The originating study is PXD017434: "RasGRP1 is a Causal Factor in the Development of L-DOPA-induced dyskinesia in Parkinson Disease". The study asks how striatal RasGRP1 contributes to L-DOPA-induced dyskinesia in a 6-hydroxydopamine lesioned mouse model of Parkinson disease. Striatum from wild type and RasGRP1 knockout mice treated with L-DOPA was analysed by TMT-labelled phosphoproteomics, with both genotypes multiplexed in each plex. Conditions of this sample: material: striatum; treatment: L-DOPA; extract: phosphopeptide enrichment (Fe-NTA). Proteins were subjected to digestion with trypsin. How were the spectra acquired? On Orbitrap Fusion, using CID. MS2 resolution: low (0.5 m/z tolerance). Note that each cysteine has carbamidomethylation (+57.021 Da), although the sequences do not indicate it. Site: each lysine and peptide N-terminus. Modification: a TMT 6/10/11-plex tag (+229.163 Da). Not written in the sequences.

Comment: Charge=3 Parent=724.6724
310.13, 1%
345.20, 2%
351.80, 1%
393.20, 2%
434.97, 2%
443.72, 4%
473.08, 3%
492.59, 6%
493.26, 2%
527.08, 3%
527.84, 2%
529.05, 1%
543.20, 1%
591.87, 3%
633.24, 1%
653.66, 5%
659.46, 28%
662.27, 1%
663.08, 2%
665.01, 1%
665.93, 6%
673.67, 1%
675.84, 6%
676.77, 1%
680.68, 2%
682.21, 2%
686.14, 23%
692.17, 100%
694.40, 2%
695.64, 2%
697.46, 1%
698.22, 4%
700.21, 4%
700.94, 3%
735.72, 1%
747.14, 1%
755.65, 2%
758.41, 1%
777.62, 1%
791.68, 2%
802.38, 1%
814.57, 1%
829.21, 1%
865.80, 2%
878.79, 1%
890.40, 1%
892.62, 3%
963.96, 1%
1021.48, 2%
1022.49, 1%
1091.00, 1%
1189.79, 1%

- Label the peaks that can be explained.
  y4: 492.59
y7: 791.68
y8: 892.62
b4-98^2+: 443.72
b6-98^2+: 591.87
p-98^3+: 692.17

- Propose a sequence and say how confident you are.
  DKS[Phospho]DS[Phospho]ETEGLVFAR
Confidence: 0.98
Next best: n/a

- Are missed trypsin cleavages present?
  Count: 1. Location: after K2.